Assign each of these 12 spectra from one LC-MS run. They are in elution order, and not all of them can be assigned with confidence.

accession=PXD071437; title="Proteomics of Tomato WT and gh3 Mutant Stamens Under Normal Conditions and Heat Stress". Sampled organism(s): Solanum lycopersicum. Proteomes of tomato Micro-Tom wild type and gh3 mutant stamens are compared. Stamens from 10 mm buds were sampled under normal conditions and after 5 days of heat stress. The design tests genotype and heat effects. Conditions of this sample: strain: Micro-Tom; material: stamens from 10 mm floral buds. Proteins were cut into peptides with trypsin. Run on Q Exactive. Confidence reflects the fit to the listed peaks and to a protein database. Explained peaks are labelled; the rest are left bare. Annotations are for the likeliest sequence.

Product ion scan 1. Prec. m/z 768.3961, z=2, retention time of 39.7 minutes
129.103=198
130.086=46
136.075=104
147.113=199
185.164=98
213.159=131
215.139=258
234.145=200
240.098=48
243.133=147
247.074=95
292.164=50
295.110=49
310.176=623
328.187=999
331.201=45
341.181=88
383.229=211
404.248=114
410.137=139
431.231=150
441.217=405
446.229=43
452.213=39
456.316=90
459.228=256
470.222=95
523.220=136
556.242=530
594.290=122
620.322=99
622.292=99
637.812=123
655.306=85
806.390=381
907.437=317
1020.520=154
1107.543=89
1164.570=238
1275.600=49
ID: unidentified

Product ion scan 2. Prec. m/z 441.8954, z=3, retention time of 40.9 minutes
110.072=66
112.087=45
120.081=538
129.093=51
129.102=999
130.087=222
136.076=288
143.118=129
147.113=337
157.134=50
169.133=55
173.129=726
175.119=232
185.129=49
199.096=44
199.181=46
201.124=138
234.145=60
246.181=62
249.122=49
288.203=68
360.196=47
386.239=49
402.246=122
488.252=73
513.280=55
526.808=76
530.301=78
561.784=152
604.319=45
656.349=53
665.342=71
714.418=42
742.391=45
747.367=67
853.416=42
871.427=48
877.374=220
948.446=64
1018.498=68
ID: unknown

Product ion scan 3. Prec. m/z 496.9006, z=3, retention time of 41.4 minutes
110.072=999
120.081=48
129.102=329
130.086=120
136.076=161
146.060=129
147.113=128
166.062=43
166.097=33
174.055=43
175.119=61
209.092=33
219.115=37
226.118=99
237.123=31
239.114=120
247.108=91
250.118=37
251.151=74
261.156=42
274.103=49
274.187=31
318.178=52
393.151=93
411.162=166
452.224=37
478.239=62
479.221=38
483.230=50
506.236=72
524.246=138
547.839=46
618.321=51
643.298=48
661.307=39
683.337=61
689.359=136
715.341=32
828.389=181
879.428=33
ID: no peptide assigned

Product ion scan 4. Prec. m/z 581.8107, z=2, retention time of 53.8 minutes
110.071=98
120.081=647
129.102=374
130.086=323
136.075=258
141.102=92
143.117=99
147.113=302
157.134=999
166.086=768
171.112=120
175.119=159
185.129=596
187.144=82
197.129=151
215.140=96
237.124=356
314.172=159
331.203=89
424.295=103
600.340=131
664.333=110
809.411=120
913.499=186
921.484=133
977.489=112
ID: unassigned

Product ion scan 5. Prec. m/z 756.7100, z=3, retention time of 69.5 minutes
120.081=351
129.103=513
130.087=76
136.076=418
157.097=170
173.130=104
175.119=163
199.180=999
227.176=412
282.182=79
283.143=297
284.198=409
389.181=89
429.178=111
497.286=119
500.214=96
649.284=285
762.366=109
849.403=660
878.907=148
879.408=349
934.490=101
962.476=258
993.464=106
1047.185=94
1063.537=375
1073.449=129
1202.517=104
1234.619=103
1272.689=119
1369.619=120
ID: no reliable match

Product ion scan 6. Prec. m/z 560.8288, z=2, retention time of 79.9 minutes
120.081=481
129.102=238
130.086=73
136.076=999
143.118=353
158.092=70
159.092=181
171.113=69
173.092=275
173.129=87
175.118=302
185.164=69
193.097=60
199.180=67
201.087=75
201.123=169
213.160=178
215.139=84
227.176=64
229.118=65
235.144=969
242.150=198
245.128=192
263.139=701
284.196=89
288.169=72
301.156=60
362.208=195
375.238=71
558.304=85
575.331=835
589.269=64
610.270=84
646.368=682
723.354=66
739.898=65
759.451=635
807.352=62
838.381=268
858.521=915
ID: no peptide assigned

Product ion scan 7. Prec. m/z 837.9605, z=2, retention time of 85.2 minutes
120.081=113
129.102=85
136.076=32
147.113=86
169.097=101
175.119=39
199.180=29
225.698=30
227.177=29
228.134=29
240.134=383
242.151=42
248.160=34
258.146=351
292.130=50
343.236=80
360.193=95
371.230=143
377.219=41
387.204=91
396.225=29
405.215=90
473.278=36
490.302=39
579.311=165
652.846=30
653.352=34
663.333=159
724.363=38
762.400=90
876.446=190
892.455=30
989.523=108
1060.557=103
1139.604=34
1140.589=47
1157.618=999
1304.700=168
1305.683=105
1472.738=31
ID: unidentified

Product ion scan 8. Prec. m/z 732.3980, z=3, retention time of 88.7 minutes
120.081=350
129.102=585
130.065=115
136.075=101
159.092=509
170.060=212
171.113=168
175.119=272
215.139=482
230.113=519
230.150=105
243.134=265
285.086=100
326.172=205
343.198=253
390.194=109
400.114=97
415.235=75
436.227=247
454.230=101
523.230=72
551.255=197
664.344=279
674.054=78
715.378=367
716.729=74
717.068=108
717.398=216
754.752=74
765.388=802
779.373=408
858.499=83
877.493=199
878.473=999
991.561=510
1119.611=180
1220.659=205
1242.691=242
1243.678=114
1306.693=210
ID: no confident match

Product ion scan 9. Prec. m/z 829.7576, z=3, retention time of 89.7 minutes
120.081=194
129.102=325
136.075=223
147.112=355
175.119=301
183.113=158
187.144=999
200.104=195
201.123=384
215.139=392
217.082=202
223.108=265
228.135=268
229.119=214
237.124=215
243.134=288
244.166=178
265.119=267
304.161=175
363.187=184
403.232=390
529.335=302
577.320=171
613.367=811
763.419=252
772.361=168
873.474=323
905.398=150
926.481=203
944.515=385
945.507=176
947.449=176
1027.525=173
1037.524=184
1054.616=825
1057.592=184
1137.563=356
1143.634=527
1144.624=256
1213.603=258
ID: unknown
Some peaks fit a peptide that may have been co-isolated: ISMSEEDLLNAAGETYSVTLSEK (3+, m/z 829.73): y1 147.112, b2 201.123, y3 363.187, y5 577.320, y7 763.419, b8 905.398, y8 926.481, y9 1027.525

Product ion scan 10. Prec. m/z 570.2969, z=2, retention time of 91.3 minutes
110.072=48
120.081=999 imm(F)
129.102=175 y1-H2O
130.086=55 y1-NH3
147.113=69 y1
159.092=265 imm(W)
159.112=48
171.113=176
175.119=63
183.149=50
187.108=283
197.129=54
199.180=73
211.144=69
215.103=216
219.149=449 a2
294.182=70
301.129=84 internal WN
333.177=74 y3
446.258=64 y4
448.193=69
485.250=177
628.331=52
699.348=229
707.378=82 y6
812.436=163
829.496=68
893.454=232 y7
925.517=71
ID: FVWNFLADK
Probability: 90%
Modifications: none
Calculated mass: 1138.5811 Da
Source protein: Nicastrin (LOC101263777, A0A3Q7ISI7)
Position in protein: 535-543

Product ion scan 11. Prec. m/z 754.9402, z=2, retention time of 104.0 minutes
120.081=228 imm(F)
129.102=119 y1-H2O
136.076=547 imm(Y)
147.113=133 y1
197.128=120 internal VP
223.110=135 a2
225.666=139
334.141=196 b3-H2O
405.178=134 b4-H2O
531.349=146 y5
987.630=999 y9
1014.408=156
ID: YSTAVPVIFLSALK
Probability: 60%

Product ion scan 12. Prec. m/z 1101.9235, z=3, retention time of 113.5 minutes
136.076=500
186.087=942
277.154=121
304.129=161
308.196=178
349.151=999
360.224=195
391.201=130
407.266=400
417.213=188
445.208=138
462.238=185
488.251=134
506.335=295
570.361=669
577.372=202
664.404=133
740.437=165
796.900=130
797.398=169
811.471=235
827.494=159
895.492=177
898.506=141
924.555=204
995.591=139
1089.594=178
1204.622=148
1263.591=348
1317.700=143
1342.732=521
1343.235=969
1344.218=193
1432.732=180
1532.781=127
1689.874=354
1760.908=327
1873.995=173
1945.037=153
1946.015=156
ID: no peptide assigned